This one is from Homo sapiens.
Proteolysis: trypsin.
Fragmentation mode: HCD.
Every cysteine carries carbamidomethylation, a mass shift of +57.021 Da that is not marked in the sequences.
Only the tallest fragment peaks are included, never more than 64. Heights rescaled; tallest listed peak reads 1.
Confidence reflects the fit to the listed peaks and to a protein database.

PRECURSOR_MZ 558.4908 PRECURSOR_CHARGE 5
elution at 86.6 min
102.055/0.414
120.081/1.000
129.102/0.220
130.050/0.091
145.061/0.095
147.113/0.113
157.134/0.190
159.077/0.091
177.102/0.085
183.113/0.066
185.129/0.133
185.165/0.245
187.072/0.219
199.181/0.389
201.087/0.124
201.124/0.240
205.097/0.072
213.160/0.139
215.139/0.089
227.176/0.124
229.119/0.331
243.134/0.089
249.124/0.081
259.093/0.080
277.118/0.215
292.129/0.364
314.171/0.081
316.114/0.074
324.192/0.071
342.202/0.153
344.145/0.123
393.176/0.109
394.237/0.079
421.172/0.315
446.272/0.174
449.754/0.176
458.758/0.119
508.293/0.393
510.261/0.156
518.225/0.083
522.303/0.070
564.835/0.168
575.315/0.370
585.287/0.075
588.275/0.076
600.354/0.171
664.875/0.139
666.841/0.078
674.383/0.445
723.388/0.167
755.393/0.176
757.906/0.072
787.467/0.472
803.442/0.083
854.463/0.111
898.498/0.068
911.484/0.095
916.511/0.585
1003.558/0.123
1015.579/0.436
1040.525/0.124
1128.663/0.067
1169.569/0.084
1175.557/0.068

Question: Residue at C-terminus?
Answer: K, that is, lysine.

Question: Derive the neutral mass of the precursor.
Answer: Applying (m/z − 1.00728) × 5 yields 2787.418 Da.

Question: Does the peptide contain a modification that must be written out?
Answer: No.

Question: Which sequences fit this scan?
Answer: SGFEPASLKEEVGEEAIVELVENGKK
Match probability: 99%

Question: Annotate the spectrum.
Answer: 147.113 is y1; 446.272 is y4; 575.315 is y5; 674.383 is y6; 787.467 is y7; 394.237 is y7^2; 916.511 is y8; 458.758 is y8^2; 1015.579 is y9; 508.293 is y9^2; 1128.663 is y10; 564.835 is y10^2; 600.354 is y11^2; 664.875 is y12^2; 757.906 is y14^2; 145.061 is b2; 292.129 is b3; 421.172 is b4; 518.225 is b5; 1175.557 is b11; 129.102 is y1-H2O; 898.498 is y8-H2O; 449.754 is y8-H2O^2; 393.176 is a4; 157.134 is int AI-CO; 159.077 is int AS; 177.102 is int GF-CO; 183.113 is int SL-H2O; 185.129 is int AI; 185.165 is int IV-CO; 187.072 is int GE; 201.087 is int EA; 201.124 is int SL; 205.097 is int GF; 213.160 is int IV; 215.139 is int EL-CO; 229.119 is int EV; 243.134 is int EL; 249.124 is int FE-CO; 259.093 is int EE; 277.118 is int FE; 314.171 is int EAI; 316.114 is int GEE; 324.192 is int IVE-H2O; 342.202 is int IVE; 102.055 is Imm-E; 120.081 is Imm-F

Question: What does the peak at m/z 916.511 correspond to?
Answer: m/z 916.511 represents y8, namely the last 8 residues (ELVENGKK), charge 1+.